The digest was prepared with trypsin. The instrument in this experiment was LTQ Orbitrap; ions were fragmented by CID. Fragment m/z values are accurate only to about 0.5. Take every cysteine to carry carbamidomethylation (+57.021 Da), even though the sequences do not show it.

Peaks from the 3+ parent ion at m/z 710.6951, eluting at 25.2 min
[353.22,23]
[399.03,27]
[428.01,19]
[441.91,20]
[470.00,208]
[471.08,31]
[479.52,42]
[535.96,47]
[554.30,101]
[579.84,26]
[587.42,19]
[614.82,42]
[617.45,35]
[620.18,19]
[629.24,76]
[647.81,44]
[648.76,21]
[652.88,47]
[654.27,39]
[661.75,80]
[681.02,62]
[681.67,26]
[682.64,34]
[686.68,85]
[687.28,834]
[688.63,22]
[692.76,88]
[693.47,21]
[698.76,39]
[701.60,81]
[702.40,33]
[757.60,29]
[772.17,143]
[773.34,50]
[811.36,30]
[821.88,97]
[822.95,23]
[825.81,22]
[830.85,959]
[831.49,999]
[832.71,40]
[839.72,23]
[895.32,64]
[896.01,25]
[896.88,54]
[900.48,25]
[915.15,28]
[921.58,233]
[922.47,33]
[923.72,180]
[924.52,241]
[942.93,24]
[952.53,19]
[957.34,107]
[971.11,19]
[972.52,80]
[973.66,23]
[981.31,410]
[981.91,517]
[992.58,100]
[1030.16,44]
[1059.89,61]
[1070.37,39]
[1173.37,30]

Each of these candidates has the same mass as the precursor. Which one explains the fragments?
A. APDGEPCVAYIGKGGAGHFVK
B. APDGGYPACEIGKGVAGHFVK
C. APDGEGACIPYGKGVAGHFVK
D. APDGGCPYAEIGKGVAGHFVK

APDGEPCVAYIGKGGAGHFVK, candidate A.

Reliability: 0.99
Marked peaks: b(5) (470.00) | b(5) 13C (471.08) | y(16)+++ (554.30) | y(12)++ (617.45) | y(13)++ (652.88) | y(20)+++ (687.28) | y(8) or b(16)++ (772.17) | y(16)++ (830.85) | y(17)++ (895.32) | y(9) (900.48) | y(18)++ (923.72) | b(19)++ (942.93) | y(10) (957.34) | y(19)-H2O++ (972.52) | y(19)++ (981.91) | b(20)++ (992.58) | y(11) (1070.37) | b(11) (1173.37)